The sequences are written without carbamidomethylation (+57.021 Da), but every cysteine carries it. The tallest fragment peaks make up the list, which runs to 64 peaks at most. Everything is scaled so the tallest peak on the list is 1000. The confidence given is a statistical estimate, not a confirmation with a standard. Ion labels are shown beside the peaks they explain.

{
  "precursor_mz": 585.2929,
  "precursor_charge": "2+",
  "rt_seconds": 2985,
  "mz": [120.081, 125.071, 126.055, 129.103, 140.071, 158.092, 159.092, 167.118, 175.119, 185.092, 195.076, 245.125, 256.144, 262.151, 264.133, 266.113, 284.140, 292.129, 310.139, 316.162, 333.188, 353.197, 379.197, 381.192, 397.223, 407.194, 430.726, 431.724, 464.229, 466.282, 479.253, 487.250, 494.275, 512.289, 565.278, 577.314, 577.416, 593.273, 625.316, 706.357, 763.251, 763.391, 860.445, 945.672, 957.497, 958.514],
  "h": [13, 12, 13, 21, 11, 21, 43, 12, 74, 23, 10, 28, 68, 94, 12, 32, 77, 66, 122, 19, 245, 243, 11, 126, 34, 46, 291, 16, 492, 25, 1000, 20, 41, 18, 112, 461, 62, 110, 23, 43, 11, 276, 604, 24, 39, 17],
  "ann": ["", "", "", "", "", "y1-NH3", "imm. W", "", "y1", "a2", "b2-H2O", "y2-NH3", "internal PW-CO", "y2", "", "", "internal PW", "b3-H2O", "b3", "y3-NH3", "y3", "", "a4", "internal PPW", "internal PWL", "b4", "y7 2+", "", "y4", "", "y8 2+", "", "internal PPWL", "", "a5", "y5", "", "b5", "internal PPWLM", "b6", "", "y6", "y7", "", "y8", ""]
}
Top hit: [Gln->pyro-Glu]-QTPPWLMASR
Certainty: very high
Other candidates: none
Molecular formula: C53H80N14O14S
Precursor error: +1.1 ppm
Share of listed intensity explained: 89%
Source protein: Synaptotagmin-17 (SYT17, Q9BSW7)
Location: 56-65
Organism: Homo sapiens
Observed mass: 1168.571 Da
Order not fixed by the main ion series: Q1-T2

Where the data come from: organism=Homo sapiens. Peptides were fragmented with HCD.